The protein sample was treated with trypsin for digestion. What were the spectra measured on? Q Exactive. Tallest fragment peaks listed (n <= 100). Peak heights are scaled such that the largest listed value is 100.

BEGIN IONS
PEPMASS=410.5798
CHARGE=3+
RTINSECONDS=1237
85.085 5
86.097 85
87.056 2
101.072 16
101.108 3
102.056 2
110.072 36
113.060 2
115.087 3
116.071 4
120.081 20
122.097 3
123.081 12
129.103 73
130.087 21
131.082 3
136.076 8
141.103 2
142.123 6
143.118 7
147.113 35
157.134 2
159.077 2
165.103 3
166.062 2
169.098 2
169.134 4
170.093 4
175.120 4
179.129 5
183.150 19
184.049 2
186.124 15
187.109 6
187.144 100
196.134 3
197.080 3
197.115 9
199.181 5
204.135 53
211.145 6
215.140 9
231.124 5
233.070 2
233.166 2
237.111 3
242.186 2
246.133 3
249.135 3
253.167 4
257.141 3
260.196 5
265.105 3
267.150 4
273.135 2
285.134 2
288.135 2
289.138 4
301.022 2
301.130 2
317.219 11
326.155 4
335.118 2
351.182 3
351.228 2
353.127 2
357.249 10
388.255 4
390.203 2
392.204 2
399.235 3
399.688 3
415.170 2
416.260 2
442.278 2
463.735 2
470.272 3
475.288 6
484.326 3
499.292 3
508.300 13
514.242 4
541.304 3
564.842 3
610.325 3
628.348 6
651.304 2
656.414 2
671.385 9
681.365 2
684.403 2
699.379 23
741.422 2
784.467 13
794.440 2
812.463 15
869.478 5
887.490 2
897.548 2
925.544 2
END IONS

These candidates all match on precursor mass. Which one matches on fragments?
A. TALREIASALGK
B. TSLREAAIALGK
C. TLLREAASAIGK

TLLREAASAIGK, candidate C. For the b and y ions, the match counts are 8 for A, 5 for B and 10 for C.

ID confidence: 0.99
Fragment ions:
imm. L/I: 86.10
imm. K: 101.11
imm. E: 102.06
y1-H2O: 129.10
y1-NH3: 130.09
int AS-CO: 131.08
y1: 147.11
int AS: 159.08
y2-H2O: 186.12
y2-NH3: 187.11
a2: 187.14
y2: 204.14
b2: 215.14
y3: 317.22
y4: 388.26
int LRE: 399.24
int LREA: 470.27
y5: 475.29
b4: 484.33
y10-H2O 2+: 499.29
y10 2+: 508.30
y11 2+: 564.84
a6: 656.41
b6: 684.40